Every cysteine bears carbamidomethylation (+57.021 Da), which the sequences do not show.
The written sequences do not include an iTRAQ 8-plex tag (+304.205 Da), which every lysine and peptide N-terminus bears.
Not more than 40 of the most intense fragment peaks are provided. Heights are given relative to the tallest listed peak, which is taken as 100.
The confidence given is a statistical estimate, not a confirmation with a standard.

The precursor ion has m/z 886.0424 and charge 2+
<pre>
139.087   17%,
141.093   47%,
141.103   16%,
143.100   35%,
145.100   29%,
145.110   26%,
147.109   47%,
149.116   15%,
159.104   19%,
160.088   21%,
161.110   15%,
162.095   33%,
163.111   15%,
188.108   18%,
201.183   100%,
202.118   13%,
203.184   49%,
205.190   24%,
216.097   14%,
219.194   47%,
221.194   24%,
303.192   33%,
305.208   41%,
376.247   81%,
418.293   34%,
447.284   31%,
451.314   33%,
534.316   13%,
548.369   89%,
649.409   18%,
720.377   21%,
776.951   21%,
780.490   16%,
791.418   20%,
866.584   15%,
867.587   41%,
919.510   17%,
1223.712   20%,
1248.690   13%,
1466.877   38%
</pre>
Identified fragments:
mz,ion
216.097,int ASG
305.208,intact tag
376.247,b1
447.284,b2
451.314,y1
534.316,b3
548.369,y2
720.377,b5
791.418,b6
1223.712,b7
Leading candidate: AASGEAKPK
Reliability: almost certain
Mods: only the fixed ones | Precursor mass error: -3.7 ppm | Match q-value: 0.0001 | Observed mass: 1770.070 Da | Residues whose order the peaks leave open: G4-E5

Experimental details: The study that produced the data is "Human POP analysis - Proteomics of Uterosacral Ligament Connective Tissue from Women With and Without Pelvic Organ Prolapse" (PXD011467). Sampled organism(s): Homo sapiens. Sample details: material: uterosacral ligament connective tissue. Peptides were generated by digestion with trypsin. Spectra from Q Exactive.